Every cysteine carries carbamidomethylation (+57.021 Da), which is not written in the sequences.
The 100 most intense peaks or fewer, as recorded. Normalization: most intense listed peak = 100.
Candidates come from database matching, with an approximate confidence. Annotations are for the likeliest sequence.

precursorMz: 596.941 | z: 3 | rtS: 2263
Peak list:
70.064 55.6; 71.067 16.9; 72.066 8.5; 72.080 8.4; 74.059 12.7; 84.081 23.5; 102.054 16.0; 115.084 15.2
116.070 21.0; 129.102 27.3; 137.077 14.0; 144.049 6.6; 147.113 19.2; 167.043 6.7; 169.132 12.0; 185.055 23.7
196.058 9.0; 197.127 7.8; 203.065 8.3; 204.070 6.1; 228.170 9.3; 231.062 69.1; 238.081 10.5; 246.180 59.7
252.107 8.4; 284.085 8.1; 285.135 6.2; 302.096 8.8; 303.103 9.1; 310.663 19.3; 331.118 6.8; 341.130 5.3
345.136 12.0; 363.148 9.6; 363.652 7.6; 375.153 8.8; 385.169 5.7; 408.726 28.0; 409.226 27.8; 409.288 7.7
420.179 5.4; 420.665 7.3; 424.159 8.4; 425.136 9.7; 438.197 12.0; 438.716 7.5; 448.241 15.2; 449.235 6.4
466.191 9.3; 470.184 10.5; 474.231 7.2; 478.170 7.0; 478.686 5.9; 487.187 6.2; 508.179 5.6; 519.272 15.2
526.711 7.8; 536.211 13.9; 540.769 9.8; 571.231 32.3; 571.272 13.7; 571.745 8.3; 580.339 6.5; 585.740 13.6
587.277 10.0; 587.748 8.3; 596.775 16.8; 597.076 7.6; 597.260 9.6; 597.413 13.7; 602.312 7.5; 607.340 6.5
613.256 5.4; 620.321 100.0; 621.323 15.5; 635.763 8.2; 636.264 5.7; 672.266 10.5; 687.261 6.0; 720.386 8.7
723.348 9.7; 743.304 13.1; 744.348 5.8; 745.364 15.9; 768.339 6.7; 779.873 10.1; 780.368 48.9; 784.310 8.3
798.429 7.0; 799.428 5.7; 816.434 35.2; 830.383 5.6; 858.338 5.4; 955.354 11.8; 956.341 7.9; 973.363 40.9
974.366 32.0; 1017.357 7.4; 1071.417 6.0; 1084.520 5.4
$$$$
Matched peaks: 147.113 is y1+, 74.059 is y1++, 246.180 is y2+, 448.241 is y4+, 519.272 is y5+, 620.321 is y6+, 310.663 is y6++, 816.434 is y8+, 408.726 is y8++, 744.348 is y14++, 779.873 is y15++, 231.062 is b2+, 302.096 is b3+, 687.261 is b6+, 858.338 is b8+, 973.363 is b9+, 487.187 is b9++, 635.763 is b12++, 129.102 is y1-H2O+, 228.170 is y2-H2O+, 602.312 is y6-H2O+, 798.429 is y8-H2O+, 1084.520 is y11-H2O+, 284.085 is b3-H2O+, 420.665 is b8-H2O++, 955.354 is b9-H2O+, 956.341 is b9-NH3+, 478.170 is b9-H2O++, 526.711 is b10-H2O++, 203.065 is a2+, 169.132 is internal PV-CO, 197.127 is internal PV, 252.107 is internal HN, 285.135 is internal FH, 571.272 is internal PVTASD, 70.064 is Imm-P, 72.080 is Imm-V, 84.081 is Imm-K-NH3, 409.226 is y8++ iso1, 621.323 is y6+ iso1, 636.264 is b12++ iso1, 799.428 is y8-H2O+ iso1, 974.366 is b9+ iso1
Proposed peptide: DDATFHNGDPVTASDVK
Certainty: 0.99
Close rivals: nothing close
PTMs: none
Theoretical neutral mass: 1787.7962 Da
Explained intensity: 56%
Bonds covered: 10 of 16
Order not shown by the fragments: T4-H6, N7-G8, P10-V11, S14-D15

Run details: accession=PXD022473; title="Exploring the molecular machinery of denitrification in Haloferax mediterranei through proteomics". The sample was sourced from Haloferax mediterranei ATCC 33500. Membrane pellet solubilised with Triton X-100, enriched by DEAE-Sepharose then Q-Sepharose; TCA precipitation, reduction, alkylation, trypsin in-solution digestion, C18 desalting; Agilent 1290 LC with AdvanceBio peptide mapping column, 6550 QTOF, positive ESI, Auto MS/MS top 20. The sample: strain: R-4 (ATCC 33500); material: membrane fraction (detergent micelles); genotype: wild type; treatment: anaerobic with 50 mM nitrate (denitrifying); time: 6 days anaerobic incubation; medium: 20% salt water with 0.5% yeast extract; extract: Triton X-100 solubilised membrane proteins; method: reversed-phase peptide LC, positive ESI QTOF, Auto MS/MS. Proteins were subjected to digestion with trypsin. Fragmentation mode: CID.